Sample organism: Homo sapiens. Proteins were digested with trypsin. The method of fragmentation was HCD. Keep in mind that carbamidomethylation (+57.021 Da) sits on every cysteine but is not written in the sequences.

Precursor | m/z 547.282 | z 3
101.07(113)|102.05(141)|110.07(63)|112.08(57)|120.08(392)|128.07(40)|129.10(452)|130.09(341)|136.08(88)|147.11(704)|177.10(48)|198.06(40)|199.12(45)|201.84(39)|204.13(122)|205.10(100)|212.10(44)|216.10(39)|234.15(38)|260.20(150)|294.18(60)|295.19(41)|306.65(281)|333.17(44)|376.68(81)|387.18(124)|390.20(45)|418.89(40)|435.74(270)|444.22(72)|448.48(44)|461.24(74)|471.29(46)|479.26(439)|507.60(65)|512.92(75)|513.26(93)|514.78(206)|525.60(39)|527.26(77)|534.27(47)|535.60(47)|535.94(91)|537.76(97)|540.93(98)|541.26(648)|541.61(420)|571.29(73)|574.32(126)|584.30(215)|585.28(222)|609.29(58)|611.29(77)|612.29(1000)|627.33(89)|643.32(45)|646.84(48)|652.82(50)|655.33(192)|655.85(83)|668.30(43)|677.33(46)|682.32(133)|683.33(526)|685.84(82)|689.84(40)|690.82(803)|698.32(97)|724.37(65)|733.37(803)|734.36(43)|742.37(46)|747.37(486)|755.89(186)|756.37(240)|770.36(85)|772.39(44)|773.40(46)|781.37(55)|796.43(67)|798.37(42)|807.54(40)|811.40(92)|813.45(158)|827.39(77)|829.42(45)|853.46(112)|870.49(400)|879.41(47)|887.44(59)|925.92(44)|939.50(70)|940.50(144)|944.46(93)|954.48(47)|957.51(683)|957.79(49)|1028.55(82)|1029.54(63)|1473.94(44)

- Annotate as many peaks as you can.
  147.11 [y1 +K], 260.20 [y2 +L], 471.29 [y4 +PN], 813.45 [y7 +GER], 870.49 [y8 +G], 435.74 [y8^2+], 957.51 [y9 +S], 479.26 [y9^2+], 1028.55 [y10 +A], 514.78 [y10^2+], 627.33 [y13^2+ +PGA], 655.85 [y14^2+ +G], 199.12 [b1 +[Acetyl]-R], 387.18 [b3 +MG], 541.26 [b5 +PG], 612.29 [b6 +A], 306.65 [b6^2+], 683.33 [b7 +A], 770.36 [b8 +S], 827.39 [b9 +G], 585.28 [b12^2+ +GER], 690.82 [b14^2+ +PN], 747.37 [b15^2+ +L], 129.10 [y1-H2O], 130.09 [y1-NH3], 796.43 [y7-NH3], 853.46 [y8-NH3], 939.50 [y9-H2O], 940.50 [y9-NH3], 646.84 [y14-H2O^2+], 376.68 [b8-H2O^2+], 682.32 [b14-NH3^2+], 513.26 [a5], 584.30 [a6], 655.33 [a7], 742.37 [a8], 541.61 [prec-NH3^3+], 212.10 [int(PN)], 216.10 [int(ASG)], 102.05 [immonium E]

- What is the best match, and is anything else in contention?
    [Acetyl]-RMGPGAASGGERPNLK | 99%

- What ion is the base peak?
  The ion at m/z 612.29 is b6, corresponding to the first 6 residues (RMGPGA), charge 1+.

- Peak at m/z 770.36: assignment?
  At m/z 770.36 the ion is b8, which denotes the first 8 residues (RMGPGAAS), charge 1+.

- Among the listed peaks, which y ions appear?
  y1, y2, y4, y7, y8, y9, y10, y13 and y14.